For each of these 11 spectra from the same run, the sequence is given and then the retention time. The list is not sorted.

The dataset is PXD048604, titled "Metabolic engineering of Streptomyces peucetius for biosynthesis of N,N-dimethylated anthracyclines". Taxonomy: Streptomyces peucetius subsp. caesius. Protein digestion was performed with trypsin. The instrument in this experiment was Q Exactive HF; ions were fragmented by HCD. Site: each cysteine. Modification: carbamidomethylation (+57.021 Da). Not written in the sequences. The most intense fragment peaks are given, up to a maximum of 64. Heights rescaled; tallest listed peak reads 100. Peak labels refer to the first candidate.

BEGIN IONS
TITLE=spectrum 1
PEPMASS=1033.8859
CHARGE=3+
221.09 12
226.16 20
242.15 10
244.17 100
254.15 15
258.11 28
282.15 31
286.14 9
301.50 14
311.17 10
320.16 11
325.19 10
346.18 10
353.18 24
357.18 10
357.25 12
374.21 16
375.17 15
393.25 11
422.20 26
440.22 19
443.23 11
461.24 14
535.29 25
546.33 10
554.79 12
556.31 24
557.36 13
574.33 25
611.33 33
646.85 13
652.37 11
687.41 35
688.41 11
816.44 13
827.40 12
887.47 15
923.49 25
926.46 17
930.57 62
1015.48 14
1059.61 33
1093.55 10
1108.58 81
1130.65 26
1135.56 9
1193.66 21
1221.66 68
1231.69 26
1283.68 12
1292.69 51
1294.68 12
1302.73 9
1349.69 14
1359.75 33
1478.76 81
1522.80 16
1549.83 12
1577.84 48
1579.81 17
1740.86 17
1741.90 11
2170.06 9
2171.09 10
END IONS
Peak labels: 221.09 is internal YG | 226.16 is y(2)-H2O+ | 242.15 is internal QI | 244.17 is y(2)+ | 254.15 is a(3)+ | 258.11 is internal AGE | 282.15 is b(3)+ | 286.14 is internal GEV | 320.16 is internal VYG | 325.19 is a(4)+ | 353.18 is b(4)+ | 357.18 is internal AGEV | 357.25 is y(3)+ | 374.21 is internal PLY | 422.20 is b(5)-H2O+ | 440.22 is b(5)+ | 461.24 is internal PLYS | 535.29 is b(6)-H2O+ | 554.79 is b(11)++ | 557.36 is y(5)+ | 574.33 is internal PLYSL | 611.33 is b(12)++ | 646.85 is b(13)++ | 652.37 is b(7)+ | 687.41 is internal PLYSLI | 923.49 is b(9)+ | 926.46 is b(19)-NH3++ | 930.57 is y(8)+ | 1059.61 is y(9)+ | 1108.58 is b(11)+ | 1130.65 is y(10)+ | 1193.66 is a(12)+ | 1221.66 is b(12)+ | 1231.69 is y(11)+ | 1292.69 is b(13)+ | 1302.73 is y(12)+ | 1359.75 is y(13)+ | 1478.76 is b(15)+ | 1522.80 is y(14)+ | 1549.83 is a(16)+ | 1577.84 is b(16)+ | 1740.86 is b(17)+ | 2170.06 is b(22)+
Top candidate: (-17.03)-QAVASLVDRGQIAGEVYGATAEPLYSLIPK 99%
RT: 66.6 min

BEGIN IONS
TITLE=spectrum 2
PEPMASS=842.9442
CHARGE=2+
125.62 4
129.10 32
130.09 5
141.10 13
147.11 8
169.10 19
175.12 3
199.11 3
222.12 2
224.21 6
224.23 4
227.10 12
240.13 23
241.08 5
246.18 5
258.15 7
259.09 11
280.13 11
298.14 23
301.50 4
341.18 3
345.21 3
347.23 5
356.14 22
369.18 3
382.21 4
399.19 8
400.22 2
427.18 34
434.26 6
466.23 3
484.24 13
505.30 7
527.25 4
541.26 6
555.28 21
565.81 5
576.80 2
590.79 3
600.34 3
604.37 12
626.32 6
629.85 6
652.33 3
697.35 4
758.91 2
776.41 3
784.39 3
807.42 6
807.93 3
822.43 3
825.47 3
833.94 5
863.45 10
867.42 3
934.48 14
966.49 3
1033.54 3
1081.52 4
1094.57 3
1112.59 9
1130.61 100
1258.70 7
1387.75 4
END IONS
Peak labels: 129.10 is y(1)-H2O+ | 130.09 is y(1)-NH3+ | 141.10 is a(2)+ | 147.11 is y(1)+ | 169.10 is b(2)+ | 199.11 is internal PE-CO | 227.10 is internal PE | 240.13 is internal EK-H2O | 241.08 is internal EE-H2O | 246.18 is y(2)+ | 258.15 is internal EK | 259.09 is internal EE | 280.13 is b(3)-H2O+ | 298.14 is b(3)+ | 347.23 is y(3)+ | 356.14 is internal PEE | 399.19 is a(4)+ | 427.18 is b(4)+ | 434.26 is y(4)+ | 484.24 is internal PEEK | 505.30 is y(5)+ | 527.25 is internal PVASGD | 541.26 is b(11)++ | 555.28 is b(5)+ | 565.81 is y(12)++ | 590.79 is b(12)++ | 604.37 is y(6)+ | 626.32 is b(13)++ | 629.85 is y(13)++ | 652.33 is b(6)+ | 758.91 is y(15)++ | 776.41 is y(8)+ | 807.42 is y(16)++ | 822.43 is b(8)+ | 833.94 is precursor-H2O++ | 863.45 is y(9)+ | 934.48 is y(10)+ | 966.49 is b(10)+ | 1081.52 is b(11)+ | 1112.59 is y(12)-H2O+ | 1130.61 is y(12)+ | 1258.70 is y(13)+ | 1387.75 is y(14)+
Top candidate: APEEKPVASGDVASTVK 99%
RT: 24.8 min

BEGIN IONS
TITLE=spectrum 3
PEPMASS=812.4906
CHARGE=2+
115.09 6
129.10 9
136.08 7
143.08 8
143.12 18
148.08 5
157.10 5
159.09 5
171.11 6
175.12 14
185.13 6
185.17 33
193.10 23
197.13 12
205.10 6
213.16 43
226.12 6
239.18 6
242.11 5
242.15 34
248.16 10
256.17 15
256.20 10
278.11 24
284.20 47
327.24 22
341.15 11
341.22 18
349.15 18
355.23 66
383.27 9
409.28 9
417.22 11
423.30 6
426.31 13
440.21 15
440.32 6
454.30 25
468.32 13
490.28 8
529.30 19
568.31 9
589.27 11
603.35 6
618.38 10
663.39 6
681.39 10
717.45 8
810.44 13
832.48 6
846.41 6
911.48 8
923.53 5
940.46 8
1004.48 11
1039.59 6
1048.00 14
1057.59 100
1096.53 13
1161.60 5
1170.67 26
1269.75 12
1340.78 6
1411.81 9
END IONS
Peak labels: 115.09 is internal AA-CO | 129.10 is y(1)-H2O+ | 143.08 is internal AA | 143.12 is internal AV-CO | 171.11 is internal AV | 185.13 is internal LA | 185.17 is a(2)+ | 213.16 is b(2)+ | 226.12 is internal PQ | 242.15 is internal AAV | 248.16 is y(2)+ | 256.17 is internal LAA | 256.20 is a(3)+ | 284.20 is b(3)+ | 327.24 is a(4)+ | 341.15 is internal PQD | 355.23 is b(4)+ | 426.31 is a(5)+ | 440.21 is internal PQDV | 454.30 is b(5)+ | 490.28 is y(4)+ | 529.30 is y(9)++ | 568.31 is internal PQDVK | 618.38 is y(5)+ | 681.39 is internal PQDVKL | 717.45 is y(6)+ | 832.48 is y(7)+ | 1039.59 is y(9)-H2O+ | 1057.59 is y(9)+ | 1170.67 is y(10)+ | 1269.75 is y(11)+ | 1340.78 is y(12)+ | 1411.81 is y(13)+
Top candidate: VLAAVLPQDVKLETK 99%
RT: 45.8 min

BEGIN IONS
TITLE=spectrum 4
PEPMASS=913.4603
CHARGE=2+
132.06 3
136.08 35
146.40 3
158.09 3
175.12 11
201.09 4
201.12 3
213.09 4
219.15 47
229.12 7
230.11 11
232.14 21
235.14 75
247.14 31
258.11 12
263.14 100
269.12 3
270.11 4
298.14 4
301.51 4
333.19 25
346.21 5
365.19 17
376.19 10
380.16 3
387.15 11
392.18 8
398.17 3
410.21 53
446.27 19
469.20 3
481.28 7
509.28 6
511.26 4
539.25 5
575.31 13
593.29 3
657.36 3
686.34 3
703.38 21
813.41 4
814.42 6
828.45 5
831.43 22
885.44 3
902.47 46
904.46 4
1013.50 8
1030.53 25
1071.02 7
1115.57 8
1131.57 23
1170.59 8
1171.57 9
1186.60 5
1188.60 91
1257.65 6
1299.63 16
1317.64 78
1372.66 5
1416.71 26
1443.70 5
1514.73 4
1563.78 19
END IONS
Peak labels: 136.08 is Y immonium | 158.09 is y(1)-NH3+ | 175.12 is y(1)+ | 201.12 is internal VE-CO | 219.15 is internal VF-CO | 229.12 is internal VE | 230.11 is internal TQ | 232.14 is y(2)+ | 235.14 is a(2)+ | 247.14 is internal VF | 258.11 is internal QE | 263.14 is b(2)+ | 333.19 is y(3)+ | 346.21 is internal VFV | 376.19 is internal FVE | 410.21 is b(3)+ | 446.27 is y(4)+ | 481.28 is a(4)+ | 509.28 is b(4)+ | 575.31 is y(5)+ | 703.38 is y(6)+ | 813.41 is y(7)-H2O+ | 831.43 is y(7)+ | 885.44 is y(8)-NH3+ | 902.47 is y(8)+ | 904.46 is precursor-H2O++ | 1013.50 is y(9)-NH3+ | 1030.53 is y(9)+ | 1131.57 is y(10)+ | 1170.59 is y(11)-H2O+ | 1171.57 is y(11)-NH3+ | 1188.60 is y(11)+ | 1299.63 is y(12)-H2O+ | 1317.64 is y(12)+ | 1416.71 is y(13)+ | 1563.78 is y(14)+
Top candidate: YVFVEGTQAQQELTGR 99%
RT: 43.6 min

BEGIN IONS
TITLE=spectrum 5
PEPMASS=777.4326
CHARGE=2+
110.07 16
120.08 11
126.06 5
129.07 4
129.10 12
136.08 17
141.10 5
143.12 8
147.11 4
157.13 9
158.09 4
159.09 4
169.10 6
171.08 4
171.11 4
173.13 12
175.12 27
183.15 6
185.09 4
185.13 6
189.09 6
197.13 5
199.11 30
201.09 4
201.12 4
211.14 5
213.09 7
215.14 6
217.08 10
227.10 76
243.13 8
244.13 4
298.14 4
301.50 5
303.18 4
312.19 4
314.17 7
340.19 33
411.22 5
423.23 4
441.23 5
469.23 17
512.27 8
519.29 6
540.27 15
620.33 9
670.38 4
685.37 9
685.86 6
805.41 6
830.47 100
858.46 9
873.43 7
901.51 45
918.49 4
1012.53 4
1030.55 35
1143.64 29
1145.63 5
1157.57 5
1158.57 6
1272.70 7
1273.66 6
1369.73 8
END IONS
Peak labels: 141.10 is internal AP-CO | 157.13 is a(2)+ | 158.09 is y(1)-NH3+ | 169.10 is internal AP | 173.13 is internal SI-CO | 175.12 is y(1)+ | 183.15 is internal LP-CO | 185.13 is b(2)+ | 197.13 is internal IT-H2O | 199.11 is internal PE-CO | 201.09 is internal EA | 201.12 is internal SI | 211.14 is internal LP | 215.14 is internal IT | 227.10 is internal PE | 243.13 is internal EL | 298.14 is internal EAP | 312.19 is internal PIT | 314.17 is internal LEA | 340.19 is internal LPE | 411.22 is b(4)+ | 469.23 is internal PELE | 519.29 is y(5)+ | 540.27 is internal PELEA | 620.33 is y(6)+ | 685.37 is y(13)++ | 830.47 is y(8)+ | 901.51 is y(9)+ | 1012.53 is y(10)-H2O+ | 1030.55 is y(10)+ | 1143.64 is y(11)+ | 1369.73 is y(13)+
Top candidate: ALPELEAPITGSSIR 99%
RT: 50.4 min

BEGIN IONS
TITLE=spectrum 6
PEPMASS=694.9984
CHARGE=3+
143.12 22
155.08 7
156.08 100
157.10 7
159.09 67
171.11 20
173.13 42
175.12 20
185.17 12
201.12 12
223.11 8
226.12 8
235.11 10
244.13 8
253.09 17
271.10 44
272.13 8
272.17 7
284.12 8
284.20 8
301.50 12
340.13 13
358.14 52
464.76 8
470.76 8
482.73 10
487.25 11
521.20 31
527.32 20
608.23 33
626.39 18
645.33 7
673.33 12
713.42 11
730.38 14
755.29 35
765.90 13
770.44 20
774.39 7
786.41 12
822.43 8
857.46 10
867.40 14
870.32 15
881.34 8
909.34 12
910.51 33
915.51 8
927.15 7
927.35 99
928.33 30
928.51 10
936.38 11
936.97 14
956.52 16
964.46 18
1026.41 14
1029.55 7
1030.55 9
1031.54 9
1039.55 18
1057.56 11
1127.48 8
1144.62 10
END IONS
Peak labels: 143.12 is a(2)+ | 156.08 is y(1)+ | 157.10 is internal VG | 159.09 is W immonium | 171.11 is b(2)+ | 173.13 is internal TV-CO | 201.12 is internal TV | 235.11 is internal FS | 244.13 is internal KD | 253.09 is y(2)-H2O+ | 271.10 is y(2)+ | 272.13 is internal VGD | 284.20 is b(3)+ | 340.13 is y(3)-H2O+ | 358.14 is y(3)+ | 521.20 is y(4)+ | 527.32 is b(5)+ | 608.23 is y(5)+ | 626.39 is b(6)+ | 713.42 is b(7)+ | 755.29 is y(6)+ | 770.44 is b(8)+ | 870.32 is y(7)+ | 909.34 is y(8)-H2O+ | 927.35 is y(8)+ | 956.52 is b(9)+ | 964.46 is b(18)++ | 1026.41 is y(9)+ | 1039.55 is b(10)-H2O+ | 1057.56 is b(10)+ | 1127.48 is y(10)+
Top candidate: VAIKDVSGWTVGDFSYSDH 99%
RT: 52.2 min

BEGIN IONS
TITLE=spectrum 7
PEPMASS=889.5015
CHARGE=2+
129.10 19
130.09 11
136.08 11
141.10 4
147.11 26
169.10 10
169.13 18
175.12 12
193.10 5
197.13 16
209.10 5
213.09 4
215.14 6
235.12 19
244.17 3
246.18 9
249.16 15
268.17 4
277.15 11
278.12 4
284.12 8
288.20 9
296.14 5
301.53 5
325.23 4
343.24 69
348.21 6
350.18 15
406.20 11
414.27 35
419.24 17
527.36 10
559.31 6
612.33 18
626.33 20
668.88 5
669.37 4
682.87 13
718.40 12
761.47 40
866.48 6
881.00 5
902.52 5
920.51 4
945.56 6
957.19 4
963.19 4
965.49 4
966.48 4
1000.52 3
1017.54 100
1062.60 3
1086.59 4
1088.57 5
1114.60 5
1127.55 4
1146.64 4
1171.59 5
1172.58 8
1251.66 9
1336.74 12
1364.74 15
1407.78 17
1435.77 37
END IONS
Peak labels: 129.10 is y(1)-H2O+ | 130.09 is y(1)-NH3+ | 136.08 is Y immonium | 141.10 is internal AP-CO | 147.11 is y(1)+ | 169.10 is internal AP | 169.13 is internal PV-CO | 197.13 is internal PV | 213.09 is internal DP | 235.12 is internal PH | 246.18 is y(2)+ | 249.16 is a(2)+ | 268.17 is internal APV | 277.15 is b(2)+ | 325.23 is y(3)-H2O+ | 343.24 is y(3)+ | 348.21 is internal PHL | 406.20 is b(3)+ | 414.27 is y(4)+ | 419.24 is internal PHLA | 527.36 is y(5)+ | 626.33 is b(10)++ | 682.87 is b(11)++ | 718.40 is b(12)++ | 761.47 is y(7)+ | 881.00 is precursor-NH3++ | 902.52 is b(7)+ | 1000.52 is b(8)-NH3+ | 1017.54 is b(8)+ | 1086.59 is a(9)+ | 1114.60 is b(9)+ | 1146.64 is y(10)+ | 1251.66 is b(10)+ | 1336.74 is a(11)+ | 1364.74 is b(11)+ | 1407.78 is a(12)+ | 1435.77 is b(12)+
Top candidate: YLELLNRDPHLAPVK 98%
RT: 44.0 min

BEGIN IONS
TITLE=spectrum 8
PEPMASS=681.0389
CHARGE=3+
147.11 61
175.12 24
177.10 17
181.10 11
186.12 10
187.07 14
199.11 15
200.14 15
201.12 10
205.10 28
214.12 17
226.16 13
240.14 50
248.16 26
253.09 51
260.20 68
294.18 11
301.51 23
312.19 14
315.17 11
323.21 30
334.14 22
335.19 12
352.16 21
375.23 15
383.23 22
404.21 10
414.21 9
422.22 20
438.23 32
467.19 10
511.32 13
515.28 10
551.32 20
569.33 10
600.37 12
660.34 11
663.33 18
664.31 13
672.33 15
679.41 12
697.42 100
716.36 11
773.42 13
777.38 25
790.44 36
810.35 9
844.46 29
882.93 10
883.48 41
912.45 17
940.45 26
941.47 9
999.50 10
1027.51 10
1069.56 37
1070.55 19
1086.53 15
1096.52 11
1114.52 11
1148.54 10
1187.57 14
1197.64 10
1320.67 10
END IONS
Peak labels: 147.11 is y(1)+ | 177.10 is a(2)+ | 181.10 is internal PT-H2O | 186.12 is internal KG | 187.07 is internal GE | 199.11 is internal PT | 200.14 is internal AK | 205.10 is b(2)+ | 226.16 is internal KP | 260.20 is y(2)+ | 294.18 is internal PTL-H2O | 312.19 is internal PTL | 315.17 is internal GEK | 323.21 is internal PPK | 334.14 is b(3)+ | 375.23 is y(3)+ | 383.23 is internal PTLA | 438.23 is internal PPKD | 511.32 is internal PTLAK | 515.28 is b(10)++ | 551.32 is internal PPKDL | 600.37 is y(5)+ | 660.34 is b(6)+ | 679.41 is y(6)-H2O+ | 697.42 is y(6)+ | 773.42 is b(7)+ | 790.44 is y(15)++ | 844.46 is b(8)+ | 882.93 is b(17)-NH3++ | 883.48 is y(8)+ | 1069.56 is y(10)+ | 1197.64 is y(11)+
Top candidate: FGEKPTLAKGEGEPPKDLK 99%
Probably co-isolated: GRAEYSLYSSTK [z=2] - 248.16 is y(2)+ | 335.19 is y(3)+ | 414.21 is b(4)+ | 422.22 is y(4)+ | 777.38 is b(7)+ | 940.45 is b(8)+ | 1114.52 is b(10)+ | 1148.54 is y(10)+
RT: 26.5 min

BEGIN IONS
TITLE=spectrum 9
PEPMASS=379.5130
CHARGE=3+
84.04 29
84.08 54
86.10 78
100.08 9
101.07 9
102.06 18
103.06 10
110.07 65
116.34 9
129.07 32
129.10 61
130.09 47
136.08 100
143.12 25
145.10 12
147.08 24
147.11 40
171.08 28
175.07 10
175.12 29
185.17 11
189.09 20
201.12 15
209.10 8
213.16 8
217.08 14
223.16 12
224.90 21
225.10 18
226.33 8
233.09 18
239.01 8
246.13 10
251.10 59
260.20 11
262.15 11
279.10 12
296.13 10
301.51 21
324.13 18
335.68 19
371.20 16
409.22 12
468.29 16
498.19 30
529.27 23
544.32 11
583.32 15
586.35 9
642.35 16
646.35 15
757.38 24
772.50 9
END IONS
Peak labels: 84.08 is K-NH3 immonium | 86.10 is L/I immonium | 110.07 is H immonium | 129.10 is y(1)-H2O+ | 130.09 is y(1)-NH3+ | 136.08 is Y immonium | 147.11 is y(1)+ | 189.09 is a(2)+ | 217.08 is b(2)+ | 296.13 is internal SAH | 371.20 is y(3)+ | 409.22 is internal LSAH | 529.27 is y(5)+ | 642.35 is y(6)+ | 757.38 is y(7)+
Top candidate: TDYDLSAHSK 99%
RT: 21.1 min

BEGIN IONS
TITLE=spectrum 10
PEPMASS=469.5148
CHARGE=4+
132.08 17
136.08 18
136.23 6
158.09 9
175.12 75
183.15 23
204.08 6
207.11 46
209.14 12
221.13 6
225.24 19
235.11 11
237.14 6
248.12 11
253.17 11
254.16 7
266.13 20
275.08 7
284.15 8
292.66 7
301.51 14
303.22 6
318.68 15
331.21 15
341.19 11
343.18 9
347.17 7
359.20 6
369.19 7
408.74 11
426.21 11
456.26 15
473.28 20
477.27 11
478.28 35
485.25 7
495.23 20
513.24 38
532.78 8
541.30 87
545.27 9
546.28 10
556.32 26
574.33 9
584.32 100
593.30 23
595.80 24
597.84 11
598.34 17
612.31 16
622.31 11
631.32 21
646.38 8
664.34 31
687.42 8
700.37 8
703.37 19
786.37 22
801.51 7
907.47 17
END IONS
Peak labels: 158.09 is y(1)-NH3+ | 175.12 is y(1)+ | 253.17 is b(2)-NH3+ | 266.13 is internal GAH | 284.15 is b(5)-NH3++ | 292.66 is b(5)++ | 341.19 is b(6)++ | 347.17 is y(3)+ | 359.20 is y(6)++ | 408.74 is y(7)++ | 456.26 is b(4)+ | 477.27 is y(8)++ | 532.78 is y(10)-NH3++ | 541.30 is y(10)++ | 556.32 is a(5)+ | 584.32 is b(5)+ | 597.84 is y(11)++ | 598.34 is y(5)-H2O+ | 664.34 is b(6)-NH3+ | 700.37 is y(6)-NH3+
Top candidate: LREGQPIGAHVTLRGDR 99%
Probably co-isolated: RPDGSVATFRPEANAER [z=4] - 254.16 is b(2)+ | 369.19 is b(3)+ | 426.21 is b(4)+ | 513.24 is b(5)+ | 612.31 is b(6)+ | 786.37 is y(7)+
RT: 26.7 min

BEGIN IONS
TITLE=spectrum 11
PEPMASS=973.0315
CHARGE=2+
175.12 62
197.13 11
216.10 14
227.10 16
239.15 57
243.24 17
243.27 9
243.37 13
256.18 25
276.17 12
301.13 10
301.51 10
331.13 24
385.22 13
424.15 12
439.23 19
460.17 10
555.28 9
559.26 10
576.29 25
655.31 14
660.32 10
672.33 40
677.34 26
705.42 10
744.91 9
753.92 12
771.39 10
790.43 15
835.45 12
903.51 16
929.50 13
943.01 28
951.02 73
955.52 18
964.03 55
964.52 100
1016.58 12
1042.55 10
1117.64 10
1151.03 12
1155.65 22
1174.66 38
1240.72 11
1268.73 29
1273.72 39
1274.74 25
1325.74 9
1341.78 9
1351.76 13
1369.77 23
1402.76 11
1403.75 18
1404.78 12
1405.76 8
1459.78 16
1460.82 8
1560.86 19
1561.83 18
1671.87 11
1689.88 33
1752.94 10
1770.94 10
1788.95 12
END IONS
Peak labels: 175.12 is y(1)+ | 239.15 is b(2)-NH3+ | 256.18 is b(2)+ | 276.17 is y(2)+ | 301.13 is internal HY | 385.22 is b(3)+ | 439.23 is y(3)+ | 559.26 is y(4)-NH3+ | 576.29 is y(4)+ | 655.31 is b(6)-NH3+ | 660.32 is y(5)-NH3+ | 672.33 is b(6)+ | 677.34 is y(5)+ | 744.91 is b(14)-H2O++ | 753.92 is b(14)++ | 790.43 is y(6)+ | 835.45 is b(15)++ | 903.51 is y(7)+ | 964.03 is precursor-H2O++ | 964.52 is precursor-NH3++ | 1016.58 is y(8)+ | 1042.55 is b(10)+ | 1117.64 is y(9)+ | 1174.66 is y(10)+ | 1268.73 is b(12)+ | 1273.72 is y(11)+ | 1341.78 is a(13)+ | 1351.76 is b(13)-H2O+ | 1369.77 is b(13)+ | 1459.78 is y(13)+ | 1671.87 is y(15)-H2O+ | 1689.88 is y(15)+ | 1752.94 is b(16)-H2O+ | 1770.94 is b(16)+
Top candidate: VRETGEVGTLLITHYTR 99%
RT: 41.8 min